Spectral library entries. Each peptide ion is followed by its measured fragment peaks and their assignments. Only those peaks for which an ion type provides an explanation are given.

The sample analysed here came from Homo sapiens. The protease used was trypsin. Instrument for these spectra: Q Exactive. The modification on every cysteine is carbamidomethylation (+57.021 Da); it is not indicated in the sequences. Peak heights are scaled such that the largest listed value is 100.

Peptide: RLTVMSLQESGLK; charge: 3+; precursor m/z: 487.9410
147.112:17 y1
173.128:20 int. TV-28
183.112:14 int. TV-18
199.071:3 int. ES-18
201.069:6 int. MS-18
201.123:32 int. TV
217.080:4 int. ES
219.079:3 int. MS
242.149:4 int. LQ
256.091:3 int. ESG-18
258.108:5 int. QE
260.195:7 y2
270.192:4 b2
274.102:4 int. ESG
317.217:13 y3
322.173:9 y6-18^2+
331.178:3 y6^2+
335.688:10 b6-18^2+
343.244:3 a3
344.692:4 b6^2+
353.226:6 b3-18
371.239:24 b3
387.719:4 y7^2+
402.161:3 int. QESG
404.249:39 y4
442.312:46 a4
452.298:3 b4-18
470.307:100 b4
533.292:39 y5
573.353:19 a5
601.347:54 b5
643.339:18 y6-18
644.323:56 y6-17
660.383:21 a6
661.349:58 y6
670.368:58 b6-18
688.378:69 b6
773.466:15 a7
774.435:24 y7
801.463:11 b7
843.455:6 y8-18
861.463:35 y8
992.506:3 y9
Confidence: 99%